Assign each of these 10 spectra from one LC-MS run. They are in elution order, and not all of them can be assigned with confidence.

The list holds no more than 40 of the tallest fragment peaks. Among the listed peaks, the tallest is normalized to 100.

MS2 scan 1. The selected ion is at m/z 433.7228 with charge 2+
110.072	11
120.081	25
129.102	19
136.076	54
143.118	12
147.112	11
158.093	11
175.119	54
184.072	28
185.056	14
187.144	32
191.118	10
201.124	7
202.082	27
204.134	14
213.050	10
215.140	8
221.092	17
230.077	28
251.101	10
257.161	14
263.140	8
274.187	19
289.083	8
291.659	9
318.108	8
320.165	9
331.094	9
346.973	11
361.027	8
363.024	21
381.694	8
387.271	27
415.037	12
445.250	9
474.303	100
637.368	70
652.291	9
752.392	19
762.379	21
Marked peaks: 136.076 imm Y; 158.093 y1-NH3; 175.119 y1; 201.124 SL internal; 202.082 a2; 213.050 b2-NH3; 230.077 b2; 251.101 YS internal; 257.161 y2-NH3; 274.187 y2; 387.271 y3; 474.303 y4; 637.368 y5; 752.392 y6
Top candidate: NDYSLVR
How sure: 99%

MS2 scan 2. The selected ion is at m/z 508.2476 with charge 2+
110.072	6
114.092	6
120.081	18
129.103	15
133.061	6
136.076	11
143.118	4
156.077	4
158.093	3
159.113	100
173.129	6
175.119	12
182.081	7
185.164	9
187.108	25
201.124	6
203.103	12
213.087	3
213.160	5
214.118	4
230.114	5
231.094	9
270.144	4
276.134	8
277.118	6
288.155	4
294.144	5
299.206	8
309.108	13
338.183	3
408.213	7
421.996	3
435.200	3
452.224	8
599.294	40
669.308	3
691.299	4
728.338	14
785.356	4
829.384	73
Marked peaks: 120.081 imm F; 136.076 imm Y; 158.093 y1-NH3; 159.113 a2; 173.129 VT-CO internal; 175.119 y1; 187.108 b2; 201.124 VT internal; 270.144 b3-H2O; 277.118 EF internal; 288.155 b3; 338.183 y2; 435.200 y3-NH3; 452.224 y3; 599.294 y4; 728.338 y5; 829.384 y6
Top candidate: SVTEFNYR
How sure: 99%

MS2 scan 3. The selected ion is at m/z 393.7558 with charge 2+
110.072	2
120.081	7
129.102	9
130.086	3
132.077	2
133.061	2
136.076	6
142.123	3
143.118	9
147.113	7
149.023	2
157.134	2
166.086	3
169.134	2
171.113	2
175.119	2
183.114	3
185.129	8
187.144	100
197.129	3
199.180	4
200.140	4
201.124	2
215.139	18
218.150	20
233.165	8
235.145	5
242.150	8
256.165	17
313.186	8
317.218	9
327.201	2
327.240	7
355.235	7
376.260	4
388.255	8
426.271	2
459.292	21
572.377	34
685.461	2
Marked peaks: 129.102 y1-H2O; 130.086 y1-NH3; 143.118 AV-CO internal; 147.113 y1; 157.134 IA-CO internal; 171.113 AV internal; 185.129 IA internal; 187.144 a2; 197.129 b2-H2O; 200.140 y2-H2O; 201.124 y2-NH3; 215.139 b2; 218.150 y2; 242.150 AAV internal; 256.165 IAA internal; 313.186 AAVA internal; 317.218 y3; 355.235 IAAV internal; 388.255 y4; 459.292 y5; 572.377 y6; 685.461 y7
Top candidate: TLIAAVAK
How sure: 90%

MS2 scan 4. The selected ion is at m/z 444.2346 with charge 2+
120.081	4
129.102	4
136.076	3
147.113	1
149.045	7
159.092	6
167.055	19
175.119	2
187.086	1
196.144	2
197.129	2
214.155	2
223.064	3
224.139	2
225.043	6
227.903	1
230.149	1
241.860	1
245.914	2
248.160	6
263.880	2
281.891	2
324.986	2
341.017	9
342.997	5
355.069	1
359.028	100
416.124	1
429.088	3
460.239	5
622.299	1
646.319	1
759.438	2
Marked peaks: 129.102 y1-H2O; 147.113 y1; 159.092 imm W; 214.155 a2; 224.139 b2-H2O; 230.149 y2-H2O; 248.160 y2; 460.239 y4; 622.299 b5-H2O; 646.319 y5
Top candidate: QLWPDTK
How sure: 90%

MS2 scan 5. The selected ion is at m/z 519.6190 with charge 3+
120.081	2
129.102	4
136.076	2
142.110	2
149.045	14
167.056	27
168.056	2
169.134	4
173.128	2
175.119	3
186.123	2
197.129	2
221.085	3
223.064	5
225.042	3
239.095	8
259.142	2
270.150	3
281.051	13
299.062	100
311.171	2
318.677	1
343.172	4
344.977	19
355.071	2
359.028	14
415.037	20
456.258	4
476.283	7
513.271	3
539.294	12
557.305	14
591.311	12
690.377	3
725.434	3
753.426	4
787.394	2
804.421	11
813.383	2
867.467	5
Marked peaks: 175.119 y1; 259.142 y2-NH3; 270.150 b5-H2O++; 311.171 PVN internal; 318.677 b6-H2O++; 343.172 b3; 456.258 b4; 476.283 y4; 539.294 b5-H2O; 557.305 b5; 591.311 y5; 690.377 y6; 725.434 a7; 753.426 b7; 787.394 y7-NH3; 804.421 y7; 867.467 b8
Top candidate: RADITPVNVDTVTR
How sure: 99%

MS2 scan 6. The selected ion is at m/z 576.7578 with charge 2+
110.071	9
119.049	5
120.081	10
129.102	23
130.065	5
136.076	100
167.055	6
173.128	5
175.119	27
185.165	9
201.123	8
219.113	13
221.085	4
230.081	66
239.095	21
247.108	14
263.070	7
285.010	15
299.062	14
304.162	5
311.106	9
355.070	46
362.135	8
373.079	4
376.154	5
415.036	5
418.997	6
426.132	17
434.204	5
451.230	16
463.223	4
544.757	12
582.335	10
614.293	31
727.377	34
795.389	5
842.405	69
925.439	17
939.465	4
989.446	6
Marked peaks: 120.081 imm F; 136.076 imm Y; 175.119 y1; 247.108 b2-CH4SO; 263.070 M(ox)D internal; 304.162 y2; 311.106 b2; 362.135 b3-CH4SO; 376.154 M(ox)DL internal; 426.132 b3; 434.204 y3-NH3; 451.230 y3; 544.757 p-CH4SO++; 614.293 y4; 727.377 y5; 842.405 y6; 925.439 y7-CH4SO; 989.446 y7
Top candidate: YM(ox)DLYFER
How sure: 99%

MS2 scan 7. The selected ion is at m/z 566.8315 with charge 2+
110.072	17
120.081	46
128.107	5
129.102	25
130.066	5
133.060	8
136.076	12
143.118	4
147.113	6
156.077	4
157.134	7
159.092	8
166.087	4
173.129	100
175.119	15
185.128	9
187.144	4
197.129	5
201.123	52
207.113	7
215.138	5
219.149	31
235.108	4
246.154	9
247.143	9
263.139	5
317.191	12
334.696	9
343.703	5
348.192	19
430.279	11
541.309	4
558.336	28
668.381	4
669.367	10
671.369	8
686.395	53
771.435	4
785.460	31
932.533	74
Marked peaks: 120.081 imm F; 157.134 LA-CO internal; 173.129 a2; 175.119 y1; 185.128 LA internal; 201.123 b2; 219.149 VF-CO internal; 246.154 y2; 247.143 VF internal; 317.191 y3; 343.703 y6++; 348.192 b3; 430.279 y4; 541.309 y5-NH3; 558.336 y5; 669.367 y6-NH3; 686.395 y6; 785.460 y7; 932.533 y8
Top candidate: TVFVQQLAAR
How sure: 99%

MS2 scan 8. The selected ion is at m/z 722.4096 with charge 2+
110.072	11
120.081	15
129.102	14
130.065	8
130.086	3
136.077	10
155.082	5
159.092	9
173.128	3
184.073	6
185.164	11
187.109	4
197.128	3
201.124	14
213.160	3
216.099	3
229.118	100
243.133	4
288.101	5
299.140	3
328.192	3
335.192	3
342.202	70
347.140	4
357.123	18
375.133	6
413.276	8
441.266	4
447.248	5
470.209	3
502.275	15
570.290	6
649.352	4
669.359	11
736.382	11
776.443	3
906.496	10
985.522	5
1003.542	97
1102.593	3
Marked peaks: 129.102 y1-H2O; 130.086 y1-NH3; 155.082 PG internal; 185.164 LV-CO internal; 187.109 VS internal; 197.128 VP internal; 201.124 a2; 213.160 LV internal; 216.099 SQ internal; 229.118 b2; 243.133 EL internal; 335.192 y3; 342.202 b3; 413.276 a4; 441.266 b4; 502.275 y10++; 570.290 PGISSQ internal; 649.352 y6; 736.382 y7; 906.496 y9; 1003.542 y10
Top candidate: VELVPGISSQVSTK
How sure: 99%

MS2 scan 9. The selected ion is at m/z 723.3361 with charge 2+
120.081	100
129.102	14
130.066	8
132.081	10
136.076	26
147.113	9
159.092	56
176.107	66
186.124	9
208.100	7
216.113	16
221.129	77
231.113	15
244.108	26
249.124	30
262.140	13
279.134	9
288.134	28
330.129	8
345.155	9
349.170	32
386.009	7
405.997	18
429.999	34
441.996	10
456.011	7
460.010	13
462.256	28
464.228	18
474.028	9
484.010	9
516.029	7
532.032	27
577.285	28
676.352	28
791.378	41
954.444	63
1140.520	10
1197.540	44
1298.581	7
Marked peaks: 120.081 imm F; 129.102 y1-H2O; 136.076 imm Y; 147.113 y1; 159.092 imm W; 216.113 GW-CO internal; 221.129 a2; 231.113 b2-H2O; 244.108 GW internal; 249.124 b2; 262.140 y2; 288.134 b3-H2O; 330.129 DVD internal; 345.155 TGW internal; 349.170 y3; 462.256 y4; 577.285 y5; 676.352 y6; 791.378 y7; 954.444 y8; 1140.520 y9; 1197.540 y10; 1298.581 y11
Top candidate: FTGWYDVDLSDK
How sure: 99%

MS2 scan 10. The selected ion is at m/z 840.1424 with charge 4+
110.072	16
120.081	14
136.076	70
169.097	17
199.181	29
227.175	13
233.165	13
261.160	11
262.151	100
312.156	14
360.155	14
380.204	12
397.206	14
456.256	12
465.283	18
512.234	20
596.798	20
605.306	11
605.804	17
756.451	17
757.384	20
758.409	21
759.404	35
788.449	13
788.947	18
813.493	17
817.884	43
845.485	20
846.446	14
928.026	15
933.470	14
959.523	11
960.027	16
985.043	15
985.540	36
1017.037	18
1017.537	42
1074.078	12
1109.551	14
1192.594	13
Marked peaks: 110.072 imm H; 120.081 imm F; 136.076 imm Y; 233.165 a2; 261.160 b2; 312.156 PDV internal; 360.155 PFD internal; 397.206 PALD internal; 456.256 y4; 512.234 PALDD internal; 757.384 b7; 817.884 y13++
Top candidate: IFANPDVPALDDYYEPFDYDYQHLHTAK
How sure: 60%

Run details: Proteolysis was carried out with trypsin. The peptide ions were fragmented by HCD; the mass spectrometer was Q Exactive.